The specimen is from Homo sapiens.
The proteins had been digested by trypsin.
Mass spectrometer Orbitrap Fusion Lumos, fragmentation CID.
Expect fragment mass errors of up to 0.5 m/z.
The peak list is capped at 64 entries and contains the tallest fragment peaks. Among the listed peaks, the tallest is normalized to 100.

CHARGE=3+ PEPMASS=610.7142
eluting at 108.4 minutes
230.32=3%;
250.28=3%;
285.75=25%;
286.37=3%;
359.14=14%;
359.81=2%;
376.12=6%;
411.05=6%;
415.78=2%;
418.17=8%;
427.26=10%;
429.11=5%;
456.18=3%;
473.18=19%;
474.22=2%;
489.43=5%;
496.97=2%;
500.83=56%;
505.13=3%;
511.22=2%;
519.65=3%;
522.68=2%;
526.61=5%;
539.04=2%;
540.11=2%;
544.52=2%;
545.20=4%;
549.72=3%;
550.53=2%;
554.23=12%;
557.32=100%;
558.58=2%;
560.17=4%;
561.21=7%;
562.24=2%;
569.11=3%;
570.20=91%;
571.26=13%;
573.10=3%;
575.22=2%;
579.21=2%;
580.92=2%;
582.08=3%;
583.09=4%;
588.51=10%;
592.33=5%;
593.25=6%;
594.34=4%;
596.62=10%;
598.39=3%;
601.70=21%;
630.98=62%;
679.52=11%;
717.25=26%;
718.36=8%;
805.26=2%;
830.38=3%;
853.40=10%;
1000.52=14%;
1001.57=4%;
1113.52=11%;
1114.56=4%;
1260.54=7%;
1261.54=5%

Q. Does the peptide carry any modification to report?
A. Yes, the peptide is modified: a TMT 6/10/11-plex tag on the N-terminus and a TMT 6/10/11-plex tag on K13.

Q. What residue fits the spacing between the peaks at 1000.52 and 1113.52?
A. Delta = 113.00; match: leucine or isoleucine (L/I) (residue mass 113.08).

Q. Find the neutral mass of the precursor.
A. 1829.121 Da, the result of (m/z minus 1.00728) times 3.

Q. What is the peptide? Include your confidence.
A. [TMT6plex]-LLGGPSVFIFPPK[TMT6plex], probable

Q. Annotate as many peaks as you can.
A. 557.32 b(9)++, 570.20 y(3)+ or b(4)+, 630.98 y(9)++ or b(10)++, 500.83 b(8)++, 717.25 y(4)+, 285.75 y(3)++ or b(4)++, 473.18 y(2)+, 359.14 y(1)-NH3+ or y(4)++, 1000.52 b(8)+, 1113.52 b(9)+, 679.52 b(11)++, 853.40 b(7)+, 427.26 b(7)++, 418.17 b(7)-H2O++, 718.36 y(4)+ M+1, 376.12 y(1)+, 1001.57 b(8)+ M+1, 1114.56 b(9)+ M+1, 830.38 y(5)+, 474.22 y(2)+ M+1

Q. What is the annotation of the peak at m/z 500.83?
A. The peak at m/z 500.83 belongs to b(8)++, i.e. the first 8 residues (LLGGPSVF), charge 2+.

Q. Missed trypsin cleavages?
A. Missed sites: 0.

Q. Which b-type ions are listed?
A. b7, b8, b9 and b11.

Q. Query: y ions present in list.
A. y1, y2, y4 and y5.